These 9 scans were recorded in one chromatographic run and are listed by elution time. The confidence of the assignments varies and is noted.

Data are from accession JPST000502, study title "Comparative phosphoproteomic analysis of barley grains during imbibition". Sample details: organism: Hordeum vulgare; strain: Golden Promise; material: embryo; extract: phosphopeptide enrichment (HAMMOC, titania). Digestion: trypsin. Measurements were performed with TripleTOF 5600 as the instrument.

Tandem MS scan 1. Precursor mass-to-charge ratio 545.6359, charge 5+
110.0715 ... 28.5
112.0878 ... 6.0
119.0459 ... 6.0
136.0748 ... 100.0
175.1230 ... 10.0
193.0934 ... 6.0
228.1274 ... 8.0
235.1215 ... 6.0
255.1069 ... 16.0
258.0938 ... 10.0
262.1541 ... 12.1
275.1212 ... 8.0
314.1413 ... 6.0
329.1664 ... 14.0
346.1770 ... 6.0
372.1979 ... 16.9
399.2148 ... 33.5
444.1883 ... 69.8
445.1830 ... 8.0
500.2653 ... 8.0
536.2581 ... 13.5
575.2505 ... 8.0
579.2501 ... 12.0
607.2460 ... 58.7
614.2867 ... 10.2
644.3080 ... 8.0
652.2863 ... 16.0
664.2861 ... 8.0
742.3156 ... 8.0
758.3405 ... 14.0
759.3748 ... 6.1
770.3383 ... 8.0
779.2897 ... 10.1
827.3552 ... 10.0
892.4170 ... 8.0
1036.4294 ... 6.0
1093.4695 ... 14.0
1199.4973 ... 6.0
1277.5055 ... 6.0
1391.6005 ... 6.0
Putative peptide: DRGDYYGGSLDRGDYGDYYHHSR - fairly high, 90%
Backbone bonds with an ion: 7 of 22
What each peak is: 110.0715 is H immonium, 112.0878 is R-NH3 immonium, 136.0748 is Y immonium, 255.1069 is b2-NH3, 262.1541 is y2, 399.2148 is y3, 444.1883 is b4, 536.2581 is y4, 579.2501 is a5, 607.2460 is b5, 652.2863 is y17+++, 1199.4973 is b11

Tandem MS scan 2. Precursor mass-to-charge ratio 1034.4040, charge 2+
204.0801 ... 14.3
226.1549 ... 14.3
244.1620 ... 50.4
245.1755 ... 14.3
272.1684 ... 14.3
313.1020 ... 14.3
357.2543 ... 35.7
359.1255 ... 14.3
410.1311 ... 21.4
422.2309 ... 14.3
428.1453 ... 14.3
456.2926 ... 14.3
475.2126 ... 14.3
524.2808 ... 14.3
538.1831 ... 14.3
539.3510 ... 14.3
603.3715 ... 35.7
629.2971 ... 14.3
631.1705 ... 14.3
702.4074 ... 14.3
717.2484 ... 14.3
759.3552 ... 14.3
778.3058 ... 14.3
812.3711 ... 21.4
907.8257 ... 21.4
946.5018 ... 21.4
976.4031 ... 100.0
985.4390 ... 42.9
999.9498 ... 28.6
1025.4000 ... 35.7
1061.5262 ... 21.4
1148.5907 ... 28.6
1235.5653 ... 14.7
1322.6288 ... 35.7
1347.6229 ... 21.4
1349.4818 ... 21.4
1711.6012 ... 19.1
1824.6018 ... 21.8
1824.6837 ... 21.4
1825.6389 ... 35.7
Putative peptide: S[+79.9663]DSSSSDSSSDEDVM[+15.9949]VLPK - very low, 25% or SDSS[+79.9663]SSDSSSDEDVM[+15.9949]VLPK - very low, 25% or SDSSS[+79.9663]SDSSSDEDVM[+15.9949]VLPK - very low, 20% or SDS[+79.9663]SSSDSSSDEDVM[+15.9949]VLPK - very low, 10% or none of these - very low, 20%
What each peak is (first sequence): 226.1549 is y2-H2O, 244.1620 is y2, 357.2543 is y3, 359.1255 is b4-H3PO4, 631.1705 is b6, 946.5018 is y8, 985.4390 is p-H3PO4++, 1025.4000 is p-H2O++, 1061.5262 is y9, 1235.5653 is y11, 1322.6288 is y12, 1711.6012 is b16, 1824.6018 is b17

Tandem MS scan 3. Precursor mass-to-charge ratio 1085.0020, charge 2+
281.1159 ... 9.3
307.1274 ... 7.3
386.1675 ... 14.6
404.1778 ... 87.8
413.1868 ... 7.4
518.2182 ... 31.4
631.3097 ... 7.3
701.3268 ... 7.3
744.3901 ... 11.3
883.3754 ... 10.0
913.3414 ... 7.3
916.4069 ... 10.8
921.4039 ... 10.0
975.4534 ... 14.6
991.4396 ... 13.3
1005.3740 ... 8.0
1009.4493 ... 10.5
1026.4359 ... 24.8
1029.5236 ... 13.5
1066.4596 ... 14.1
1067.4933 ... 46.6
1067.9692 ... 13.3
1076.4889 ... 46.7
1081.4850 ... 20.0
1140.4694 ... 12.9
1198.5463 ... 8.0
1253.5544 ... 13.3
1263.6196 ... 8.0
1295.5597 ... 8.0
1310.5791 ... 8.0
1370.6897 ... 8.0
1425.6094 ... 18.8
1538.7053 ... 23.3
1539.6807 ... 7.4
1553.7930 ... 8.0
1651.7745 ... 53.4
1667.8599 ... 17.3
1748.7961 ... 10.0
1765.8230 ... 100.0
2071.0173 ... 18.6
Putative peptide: TM[+15.9949]RNS[+79.9663]LNLNLGDILNPSNS - low, 50% or T[+79.9663]M[+15.9949]RNSLNLNLGDILNPSNS - low, 45%
What each peak is (first sequence): 307.1274 is y3, 386.1675 is y4-H2O, 404.1778 is y4, 518.2182 is y5, 631.3097 is y6, 701.3268 is b6-H3PO4, 744.3901 is y7, 975.4534 is b17++, 1026.4359 is b8, 1029.5236 is y10, 1076.4889 is p-NH3++, 1140.4694 is b9, 1253.5544 is b10, 1310.5791 is b11, 1370.6897 is y13, 1425.6094 is b12, 1538.7053 is b13, 1553.7930 is b14-H3PO4, 1651.7745 is b14, 1667.8599 is b15-H3PO4, 1748.7961 is b15-NH3, 1765.8230 is b15

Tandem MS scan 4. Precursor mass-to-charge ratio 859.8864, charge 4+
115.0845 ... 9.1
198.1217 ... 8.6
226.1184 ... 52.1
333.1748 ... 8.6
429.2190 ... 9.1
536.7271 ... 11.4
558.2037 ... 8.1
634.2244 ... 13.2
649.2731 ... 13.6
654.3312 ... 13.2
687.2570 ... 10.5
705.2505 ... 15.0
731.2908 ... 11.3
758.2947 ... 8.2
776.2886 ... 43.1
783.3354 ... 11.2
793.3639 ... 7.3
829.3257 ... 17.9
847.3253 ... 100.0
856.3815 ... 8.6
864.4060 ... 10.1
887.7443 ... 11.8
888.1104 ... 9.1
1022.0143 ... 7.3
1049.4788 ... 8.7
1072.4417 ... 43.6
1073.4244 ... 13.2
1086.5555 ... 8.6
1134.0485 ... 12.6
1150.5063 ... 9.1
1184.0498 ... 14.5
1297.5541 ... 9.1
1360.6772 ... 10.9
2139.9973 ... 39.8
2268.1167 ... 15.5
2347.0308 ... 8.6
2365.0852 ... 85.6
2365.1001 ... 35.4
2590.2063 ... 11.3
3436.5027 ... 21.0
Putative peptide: AM[+15.9949]DGQDAAAPQPGAPPPHPSS[+79.9663]PLTQQAM[+15.9949]ELEGK - medium, 70% or AM[+15.9949]DGQDAAAPQPGAPPPHPS[+79.9663]SPLTQQAM[+15.9949]ELEGK - very low, 20%
What each peak is (first sequence): 198.1217 is int(PQ-CO), 226.1184 is int(PQ), 333.1748 is y3, 634.2244 is b6, 705.2505 is b7, 776.2886 is b8, 793.3639 is y7, 829.3257 is b9-H2O, 847.3253 is b9, 856.3815 is y15++, 887.7443 is y25+++, 1049.4788 is y9, 1072.4417 is b11, 1134.0485 is y22-H3PO4++, 1297.5541 is b14, 1360.6772 is y12, 2139.9973 is y19, 2365.0852 is y22, 2590.2063 is y24, 3436.5027 is p

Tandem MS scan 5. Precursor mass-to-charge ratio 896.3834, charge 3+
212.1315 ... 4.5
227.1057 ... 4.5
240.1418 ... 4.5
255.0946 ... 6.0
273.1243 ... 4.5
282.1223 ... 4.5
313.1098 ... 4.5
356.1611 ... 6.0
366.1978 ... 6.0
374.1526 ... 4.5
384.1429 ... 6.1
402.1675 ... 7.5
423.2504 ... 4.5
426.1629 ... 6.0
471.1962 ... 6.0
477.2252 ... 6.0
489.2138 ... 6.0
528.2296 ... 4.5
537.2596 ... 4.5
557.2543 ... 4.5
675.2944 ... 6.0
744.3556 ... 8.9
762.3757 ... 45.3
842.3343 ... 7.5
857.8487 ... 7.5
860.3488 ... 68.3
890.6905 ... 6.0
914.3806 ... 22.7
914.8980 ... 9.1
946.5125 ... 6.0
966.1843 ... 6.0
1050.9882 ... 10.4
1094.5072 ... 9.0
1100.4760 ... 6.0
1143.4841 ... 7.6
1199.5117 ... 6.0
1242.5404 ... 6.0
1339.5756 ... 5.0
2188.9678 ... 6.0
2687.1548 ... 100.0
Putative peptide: GGSAESPDSVHNNFEDALPTSGS[+79.9663]FGK - very low, 30% or GGSAESPDSVHNNFEDALPTS[+79.9663]GSFGK - very low, 25% or none of these - low, 45%
What each peak is (first sequence): 273.1243 is b4, 402.1675 is b5, 762.3757 is y8-H3PO4, 842.3343 is y8-H2O, 857.8487 is b17++, 860.3488 is y8, 890.6905 is p-NH3+++, 914.3806 is b18++, 946.5125 is y10-H3PO4, 1050.9882 is y20-H3PO4++, 1094.5072 is y21-H3PO4++, 1143.4841 is y21++, 1199.5117 is y22-NH3++

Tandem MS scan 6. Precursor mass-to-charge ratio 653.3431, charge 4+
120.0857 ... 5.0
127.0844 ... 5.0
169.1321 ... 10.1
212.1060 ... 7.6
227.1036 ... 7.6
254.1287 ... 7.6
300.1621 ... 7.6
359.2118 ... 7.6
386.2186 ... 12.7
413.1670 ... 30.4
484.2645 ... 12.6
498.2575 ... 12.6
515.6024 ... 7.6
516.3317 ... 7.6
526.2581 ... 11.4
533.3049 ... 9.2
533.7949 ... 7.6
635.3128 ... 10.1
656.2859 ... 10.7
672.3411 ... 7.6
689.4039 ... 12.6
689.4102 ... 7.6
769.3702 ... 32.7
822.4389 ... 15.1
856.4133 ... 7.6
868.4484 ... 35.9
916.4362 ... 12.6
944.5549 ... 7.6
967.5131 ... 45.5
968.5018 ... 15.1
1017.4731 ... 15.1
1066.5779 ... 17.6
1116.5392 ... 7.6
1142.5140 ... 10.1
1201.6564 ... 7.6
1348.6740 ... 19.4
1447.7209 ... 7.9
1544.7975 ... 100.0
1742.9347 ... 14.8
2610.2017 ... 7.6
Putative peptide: DKPEADIVVVPVGSAVTEDFRPNR - fairly high, 90%
Backbone bonds with an ion: 8 of 23
What each peak is: 212.1060 is int(PN), 227.1036 is b2-NH3, 386.2186 is y3, 413.1670 is int(PEAD), 484.2645 is b9++, 515.6024 is y14+++, 526.2581 is int(PEADI), 533.7949 is b10++, 656.2859 is b6, 769.3702 is b7, 822.4389 is y15++, 868.4484 is b8, 916.4362 is y7-NH3, 967.5131 is b9, 1017.4731 is y8-NH3, 1066.5779 is b10, 1116.5392 is y9-NH3, 1348.6740 is y12, 1447.7209 is y13, 1544.7975 is y14, 1742.9347 is y16

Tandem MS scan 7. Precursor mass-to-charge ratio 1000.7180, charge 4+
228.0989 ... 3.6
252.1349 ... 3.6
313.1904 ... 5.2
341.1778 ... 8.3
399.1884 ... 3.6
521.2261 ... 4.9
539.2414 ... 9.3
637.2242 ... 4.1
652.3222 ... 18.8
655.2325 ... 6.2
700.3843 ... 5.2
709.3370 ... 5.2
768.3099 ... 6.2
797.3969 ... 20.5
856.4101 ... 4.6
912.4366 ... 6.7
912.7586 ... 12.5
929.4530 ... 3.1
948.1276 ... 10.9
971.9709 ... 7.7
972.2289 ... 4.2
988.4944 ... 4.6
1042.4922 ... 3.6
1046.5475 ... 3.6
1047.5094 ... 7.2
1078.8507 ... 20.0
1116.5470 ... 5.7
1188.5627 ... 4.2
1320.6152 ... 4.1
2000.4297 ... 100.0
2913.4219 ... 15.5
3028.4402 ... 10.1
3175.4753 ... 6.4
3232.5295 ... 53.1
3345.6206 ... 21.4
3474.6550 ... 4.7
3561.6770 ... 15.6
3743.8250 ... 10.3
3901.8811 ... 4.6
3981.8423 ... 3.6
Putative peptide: AS[+79.9663]SLSELGFDAGGASSGFFRPVADGC[+57.0215]PATPTSSAVPHRR - low, 45% or ASS[+79.9663]LSELGFDAGGASSGFFRPVADGC[+57.0215]PATPTSSAVPHRR - low, 40% or none of these - very low, 15%
What each peak is (first sequence): 228.0989 is b3-H3PO4, 341.1778 is b4-H3PO4, 637.2242 is b6-H2O, 655.2325 is b6, 768.3099 is b7, 797.3969 is y15++, 948.1276 is y28+++, 988.4944 is y19++, 2000.4297 is p++, 2913.4219 is y29, 3028.4402 is y30, 3175.4753 is y31, 3232.5295 is y32, 3345.6206 is y33, 3474.6550 is y34, 3561.6770 is y35, 3743.8250 is y37-H2O

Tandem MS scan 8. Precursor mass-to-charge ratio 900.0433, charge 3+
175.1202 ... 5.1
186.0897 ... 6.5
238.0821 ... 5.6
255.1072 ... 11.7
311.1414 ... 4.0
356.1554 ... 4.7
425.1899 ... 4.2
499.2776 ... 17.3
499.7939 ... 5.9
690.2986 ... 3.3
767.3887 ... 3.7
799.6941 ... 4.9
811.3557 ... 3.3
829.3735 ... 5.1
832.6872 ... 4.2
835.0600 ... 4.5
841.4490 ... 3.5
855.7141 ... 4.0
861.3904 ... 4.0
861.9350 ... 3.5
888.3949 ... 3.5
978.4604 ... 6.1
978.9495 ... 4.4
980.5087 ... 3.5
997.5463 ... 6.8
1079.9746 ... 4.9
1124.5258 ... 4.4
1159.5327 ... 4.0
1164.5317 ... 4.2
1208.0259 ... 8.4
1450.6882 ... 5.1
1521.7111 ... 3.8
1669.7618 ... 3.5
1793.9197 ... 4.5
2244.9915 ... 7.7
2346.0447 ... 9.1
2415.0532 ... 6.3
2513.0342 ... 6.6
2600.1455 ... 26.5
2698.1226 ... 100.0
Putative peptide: NAS[+79.9663]TSSDM[+15.9949]SSLASQGT[+79.9663]PSNSAPLRR - very low, 30% or NASTSS[+79.9663]DM[+15.9949]SSLASQGT[+79.9663]PSNSAPLRR - very low, 10% or NASTS[+79.9663]SDM[+15.9949]SSLASQGT[+79.9663]PSNSAPLRR - very low, 10% or NAST[+79.9663]SSDM[+15.9949]SSLASQGT[+79.9663]PSNSAPLRR - very low, 10% or none of these - low, 40%
What each peak is (first sequence): 175.1202 is y1, 186.0897 is b2, 255.1072 is b3-H3PO4, 356.1554 is b4-H3PO4, 499.2776 is y9++, 978.4604 is y18++, 980.5087 is y9-NH3, 997.5463 is y9, 1124.5258 is y22-H3PO4++, 1164.5317 is y22-H2O++, 1208.0259 is y23-H3PO4++, 1450.6882 is y13, 1521.7111 is y14, 2244.9915 is y21, 2346.0447 is y22, 2415.0532 is y23-H3PO4, 2513.0342 is y23, 2698.1226 is p

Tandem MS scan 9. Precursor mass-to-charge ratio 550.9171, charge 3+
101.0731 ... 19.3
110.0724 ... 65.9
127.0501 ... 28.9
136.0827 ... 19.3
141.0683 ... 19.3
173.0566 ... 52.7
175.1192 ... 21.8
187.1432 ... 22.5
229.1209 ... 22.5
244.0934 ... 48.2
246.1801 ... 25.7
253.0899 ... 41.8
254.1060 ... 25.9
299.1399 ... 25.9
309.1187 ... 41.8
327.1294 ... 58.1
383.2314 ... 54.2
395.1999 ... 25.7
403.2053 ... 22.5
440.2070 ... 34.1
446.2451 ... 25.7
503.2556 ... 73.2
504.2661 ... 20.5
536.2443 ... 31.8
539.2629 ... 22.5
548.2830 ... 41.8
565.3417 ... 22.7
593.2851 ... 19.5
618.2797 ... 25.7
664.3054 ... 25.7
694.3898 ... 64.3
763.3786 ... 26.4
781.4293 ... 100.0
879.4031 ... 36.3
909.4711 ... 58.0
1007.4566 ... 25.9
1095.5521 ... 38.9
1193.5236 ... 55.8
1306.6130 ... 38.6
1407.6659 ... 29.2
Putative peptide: GDATLGEGASES[+79.9663]LHVK - fairly high, 95%
Backbone bonds with an ion: 7 of 15
What each peak is: 110.0724 is H immonium, 173.0566 is b2, 244.0934 is b3, 246.1801 is y2, 327.1294 is b4-H2O, 440.2070 is y7++, 548.2830 is y11-H3PO4++, 565.3417 is y5-H3PO4, 694.3898 is y6-H3PO4, 781.4293 is y7-H3PO4, 879.4031 is y7, 909.4711 is y9-H3PO4, 1007.4566 is y9, 1095.5521 is y11-H3PO4, 1193.5236 is y11, 1306.6130 is y12, 1407.6659 is y13